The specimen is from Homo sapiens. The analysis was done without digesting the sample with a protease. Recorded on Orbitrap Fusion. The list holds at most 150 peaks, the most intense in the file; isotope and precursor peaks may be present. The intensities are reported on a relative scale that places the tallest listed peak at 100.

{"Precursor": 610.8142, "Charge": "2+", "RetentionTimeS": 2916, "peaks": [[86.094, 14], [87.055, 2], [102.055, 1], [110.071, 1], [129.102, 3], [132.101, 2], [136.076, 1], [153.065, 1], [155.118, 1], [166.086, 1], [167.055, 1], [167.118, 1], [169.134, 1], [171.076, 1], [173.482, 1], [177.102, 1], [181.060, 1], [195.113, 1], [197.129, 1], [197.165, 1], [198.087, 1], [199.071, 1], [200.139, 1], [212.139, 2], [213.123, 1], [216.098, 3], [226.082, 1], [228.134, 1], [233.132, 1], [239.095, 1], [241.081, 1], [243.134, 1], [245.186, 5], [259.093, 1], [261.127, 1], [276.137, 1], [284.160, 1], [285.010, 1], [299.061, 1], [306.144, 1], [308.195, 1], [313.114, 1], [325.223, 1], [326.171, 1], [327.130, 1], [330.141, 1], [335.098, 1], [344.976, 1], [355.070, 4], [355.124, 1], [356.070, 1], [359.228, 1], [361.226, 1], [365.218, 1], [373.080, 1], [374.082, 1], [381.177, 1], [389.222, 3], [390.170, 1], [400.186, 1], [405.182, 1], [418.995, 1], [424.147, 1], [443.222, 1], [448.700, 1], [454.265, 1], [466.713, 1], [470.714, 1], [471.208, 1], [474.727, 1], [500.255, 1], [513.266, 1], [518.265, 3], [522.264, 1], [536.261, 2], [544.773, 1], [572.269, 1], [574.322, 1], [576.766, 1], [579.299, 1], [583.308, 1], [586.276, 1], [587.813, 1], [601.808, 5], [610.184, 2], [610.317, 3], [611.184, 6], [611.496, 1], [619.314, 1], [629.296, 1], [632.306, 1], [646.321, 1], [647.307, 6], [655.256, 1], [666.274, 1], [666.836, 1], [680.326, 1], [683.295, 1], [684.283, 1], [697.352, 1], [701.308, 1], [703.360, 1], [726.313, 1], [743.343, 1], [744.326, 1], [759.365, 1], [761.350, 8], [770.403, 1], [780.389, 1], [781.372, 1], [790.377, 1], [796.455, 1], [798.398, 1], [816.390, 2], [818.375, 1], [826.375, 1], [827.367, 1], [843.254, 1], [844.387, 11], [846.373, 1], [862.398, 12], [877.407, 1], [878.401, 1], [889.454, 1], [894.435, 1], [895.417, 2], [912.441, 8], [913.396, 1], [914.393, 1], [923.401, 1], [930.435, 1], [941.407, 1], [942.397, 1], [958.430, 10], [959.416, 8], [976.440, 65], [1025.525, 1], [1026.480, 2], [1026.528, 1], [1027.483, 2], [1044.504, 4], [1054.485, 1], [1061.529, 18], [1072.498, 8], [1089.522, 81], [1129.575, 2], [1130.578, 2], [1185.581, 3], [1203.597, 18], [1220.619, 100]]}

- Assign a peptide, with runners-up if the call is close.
  KM(+15.99)LEENTNIL
Match probability: 0.99

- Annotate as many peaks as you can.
  1220.619 p
1089.522 b9
976.440 b8
1061.529 a9
86.094 immonium L/I
862.398 b7
844.387 b7-H2O
958.430 b8-H2O
959.416 b8-NH3
912.441 b8-CH4SO
1072.498 b9-NH3
761.350 b6
647.307 b5
245.186 y2
601.808 p-H2O 2+
518.265 b4
389.222 b3
216.098 NT internal
87.055 immonium N
536.261 b9-H2O 2+
132.101 y1
212.139 b2-CH4SO
583.308 b5-CH4SO
198.087 NT-H2O internal
744.326 b6-NH3
697.352 b6-CH4SO
200.139 NI-CO internal
276.137 b2
798.398 b7-CH4SO
629.296 b5-H2O
390.170 M(+15.99)LE internal
325.223 b3-CH4SO
261.127 M(+15.99)L internal
1025.525 b9-CH4SO
381.177 b6 2+
454.265 b4-CH4SO
228.134 NI internal
500.255 b4-H2O
233.132 M(+15.99)L-CO internal
243.134 LE internal
330.141 NTN internal
743.343 b6-H2O
574.322 y5
703.360 y6
1026.528 b9-CH4SO M+1
241.081 EE-H2O internal
619.314 a5
102.055 immonium E
443.222 NTNI internal
359.228 y3
259.093 EE internal
361.226 a3

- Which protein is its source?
  Tropomodulin-3 (TMOD3, Q9NYL9), residues 307 to 316.